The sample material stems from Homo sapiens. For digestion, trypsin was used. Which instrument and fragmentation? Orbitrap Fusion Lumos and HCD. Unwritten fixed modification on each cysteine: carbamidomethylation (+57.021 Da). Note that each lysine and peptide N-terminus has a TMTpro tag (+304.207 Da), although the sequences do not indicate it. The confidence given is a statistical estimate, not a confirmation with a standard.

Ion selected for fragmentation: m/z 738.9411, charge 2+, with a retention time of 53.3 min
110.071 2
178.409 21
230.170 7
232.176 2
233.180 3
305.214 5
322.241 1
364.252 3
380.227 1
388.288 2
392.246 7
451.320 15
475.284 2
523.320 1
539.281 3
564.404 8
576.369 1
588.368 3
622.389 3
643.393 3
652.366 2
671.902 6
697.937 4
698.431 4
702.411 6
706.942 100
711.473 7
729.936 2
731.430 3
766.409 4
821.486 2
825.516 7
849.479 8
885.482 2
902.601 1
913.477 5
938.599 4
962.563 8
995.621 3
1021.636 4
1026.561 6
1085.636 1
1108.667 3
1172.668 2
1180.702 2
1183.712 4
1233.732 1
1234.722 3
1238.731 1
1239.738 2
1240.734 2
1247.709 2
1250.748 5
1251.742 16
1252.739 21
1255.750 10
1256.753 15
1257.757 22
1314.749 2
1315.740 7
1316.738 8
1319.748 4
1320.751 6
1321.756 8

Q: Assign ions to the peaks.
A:
ion	m/z
y1 +K	451.320
y2 +L	564.404
y3 +F	711.473
y4 +N	825.516
y5 +L	938.599
y6 +M[Oxidation]	1085.636
b1 +S	392.246
b2 +M[Oxidation]	539.281
b3 +L	652.366
b4 +N	766.409
b5 +F	913.477
b6 +L	1026.561
y6-CH4SO	1021.636
b2-CH4SO	475.284
b3-CH4SO	588.368
b4-CH4SO	702.411
b5-CH4SO	849.479
b6-CH4SO	962.563
a1	364.252
a5	885.482
precursor-CH4SO++	706.942
precursor-H2O++	729.936
tag ion	305.214

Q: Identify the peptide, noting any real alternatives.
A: SM[Oxidation]LNFLK
Estimated confidence: near certain, 99%

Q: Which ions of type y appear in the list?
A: y1, y2, y3, y4, y5 and y6.

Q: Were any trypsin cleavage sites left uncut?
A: Zero.

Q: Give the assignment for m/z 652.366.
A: The ion b3 gives the peak at m/z 652.366; it corresponds to the first 3 residues (SML), charge 1+.

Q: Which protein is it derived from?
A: E3 ubiquitin-protein ligase HUWE1 (HUWE1, Q7Z6Z7), residues 510 to 516.